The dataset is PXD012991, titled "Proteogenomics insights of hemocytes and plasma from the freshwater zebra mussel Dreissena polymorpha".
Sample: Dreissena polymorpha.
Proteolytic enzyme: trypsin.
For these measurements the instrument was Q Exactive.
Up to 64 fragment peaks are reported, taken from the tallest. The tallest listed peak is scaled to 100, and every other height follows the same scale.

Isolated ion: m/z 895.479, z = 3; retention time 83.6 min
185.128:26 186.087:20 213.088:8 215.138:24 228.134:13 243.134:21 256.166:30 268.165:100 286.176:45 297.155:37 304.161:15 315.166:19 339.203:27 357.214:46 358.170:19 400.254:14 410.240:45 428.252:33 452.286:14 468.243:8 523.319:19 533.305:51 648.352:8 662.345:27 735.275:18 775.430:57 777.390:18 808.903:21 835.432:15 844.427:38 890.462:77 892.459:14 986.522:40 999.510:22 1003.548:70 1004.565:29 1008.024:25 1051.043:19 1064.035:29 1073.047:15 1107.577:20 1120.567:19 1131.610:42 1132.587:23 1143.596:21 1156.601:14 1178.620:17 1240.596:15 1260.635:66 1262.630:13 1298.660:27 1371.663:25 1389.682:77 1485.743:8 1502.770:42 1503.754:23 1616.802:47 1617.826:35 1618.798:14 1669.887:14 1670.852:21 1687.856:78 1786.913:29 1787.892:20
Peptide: ATIAALEGK[Carbamyl]VANLEEQLDLETKER
Probability: 0.90
PTMs: carbamylation on K9 | Elemental formula: C114H194N32O42 | Calculated mass: 2683.4028 Da | Matched intensity: 76% | Backbone bonds with an ion: 17 of 23 | From protein: Myosin motor domain-containing protein (DPMN_026642, A0A9D4RDQ0) | Taxon: Dreissena polymorpha | Residues whose order the peaks leave open: A1-I3, L6-E7, G8-K9, T21-K22, E23-R24
Peak identities: IA internal at 185.13, AN internal at 186.09, TI internal at 215.14, NL internal at 228.13, LE internal at 243.13, IAA internal at 256.17, b3-H2O at 268.17, b3 at 286.18, y2 at 304.16, b4-H2O at 339.20, b4 at 357.21, EGK[Carbamyl] internal at 358.17, a5 at 400.25, b5-H2O at 410.24, b5 at 428.25, b6-H2O at 523.32, y4 at 533.31, y5 at 662.35, y6 at 775.43, y13^2 at 808.90, y14-H2O^2 at 835.43, y14^2 at 844.43, y7 at 890.46, y8-NH3 at 986.52, y17-NH3^2 at 999.51, y8 at 1003.55, y17^2 at 1008.02, y18-NH3^2 at 1064.04, y19-NH3^2 at 1120.57, y9 at 1131.61, y10 at 1260.64, y23-NH3^2 at 1298.66, y11-H2O at 1371.66, y11 at 1389.68, y12-NH3 at 1485.74, y12 at 1502.77, y13 at 1616.80, y14 at 1687.86, y15 at 1786.91